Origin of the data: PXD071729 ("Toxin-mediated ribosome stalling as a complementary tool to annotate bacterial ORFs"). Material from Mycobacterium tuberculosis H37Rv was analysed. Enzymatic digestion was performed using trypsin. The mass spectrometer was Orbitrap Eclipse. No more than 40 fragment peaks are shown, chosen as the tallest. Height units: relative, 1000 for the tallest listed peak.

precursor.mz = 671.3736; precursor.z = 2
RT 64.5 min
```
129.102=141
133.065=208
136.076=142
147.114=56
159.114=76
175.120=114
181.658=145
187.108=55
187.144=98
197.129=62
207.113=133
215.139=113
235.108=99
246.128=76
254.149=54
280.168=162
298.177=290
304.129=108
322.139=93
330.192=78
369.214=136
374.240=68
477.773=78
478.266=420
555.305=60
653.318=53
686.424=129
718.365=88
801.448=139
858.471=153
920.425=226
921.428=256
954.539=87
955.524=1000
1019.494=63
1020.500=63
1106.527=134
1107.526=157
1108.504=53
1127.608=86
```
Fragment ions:
147.114 y1 +K
374.240 y4 +GGL
686.424 y8
801.448 y9 +N[Deamidated]
858.471 y10 +G
955.524 y11 +P
478.266 y11²⁺
1127.608 y13 +TA
215.139 b2 +LT
129.102 y1-H2O
555.305 y13-H2O²⁺
197.129 b2-H2O
298.177 b3-H2O
369.214 b4-H2O
187.144 a2
Likeliest peptide: LTTAPGN[Deamidated]GAALGGLK
Confidence: 99%
Could also be: nothing close
Error: +2.0 ppm; Share of listed intensity explained: 51%; Bond coverage: 7 of 14; Observed mass: 1340.733 Da; Stretches of unproven order: L1-T2, T3-A4, G8-L11, G12-L14